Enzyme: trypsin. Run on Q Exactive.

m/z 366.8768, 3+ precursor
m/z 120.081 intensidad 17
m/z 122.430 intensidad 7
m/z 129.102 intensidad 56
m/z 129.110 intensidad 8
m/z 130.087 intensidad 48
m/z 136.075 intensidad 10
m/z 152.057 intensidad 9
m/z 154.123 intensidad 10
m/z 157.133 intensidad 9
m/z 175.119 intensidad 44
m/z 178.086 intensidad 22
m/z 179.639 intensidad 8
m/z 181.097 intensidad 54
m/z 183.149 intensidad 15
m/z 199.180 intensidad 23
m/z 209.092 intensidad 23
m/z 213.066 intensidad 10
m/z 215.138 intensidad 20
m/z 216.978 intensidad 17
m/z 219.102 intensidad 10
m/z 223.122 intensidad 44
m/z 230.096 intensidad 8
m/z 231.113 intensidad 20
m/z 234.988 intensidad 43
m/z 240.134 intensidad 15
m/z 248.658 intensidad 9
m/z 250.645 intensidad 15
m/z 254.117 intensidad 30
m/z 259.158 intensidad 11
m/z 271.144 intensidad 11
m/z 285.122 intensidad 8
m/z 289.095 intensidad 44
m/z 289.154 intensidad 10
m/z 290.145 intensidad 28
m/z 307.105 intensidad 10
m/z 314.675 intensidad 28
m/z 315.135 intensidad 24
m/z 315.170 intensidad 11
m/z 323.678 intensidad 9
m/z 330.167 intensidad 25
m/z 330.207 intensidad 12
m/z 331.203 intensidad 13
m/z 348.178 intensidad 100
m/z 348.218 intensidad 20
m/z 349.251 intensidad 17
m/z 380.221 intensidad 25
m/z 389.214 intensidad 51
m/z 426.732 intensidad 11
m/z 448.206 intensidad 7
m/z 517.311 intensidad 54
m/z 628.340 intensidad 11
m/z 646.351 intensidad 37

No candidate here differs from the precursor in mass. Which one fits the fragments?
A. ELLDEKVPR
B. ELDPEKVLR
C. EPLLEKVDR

Candidate C, EPLLEKVDR. Counting the matched b and y ions gives 1 for A, 1 for B and 8 for C.

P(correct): 99%
Peak annotations: y1 175.119; b2-H2O 209.092; y4-NH3++ 250.645; y4++ 259.158; y2 290.145; y5-H2O++ 314.675; y5-NH3++ 315.170; y5++ 323.678; y6++ 380.221; y3 389.214; y4 517.311; y5-H2O 628.340; y5 646.351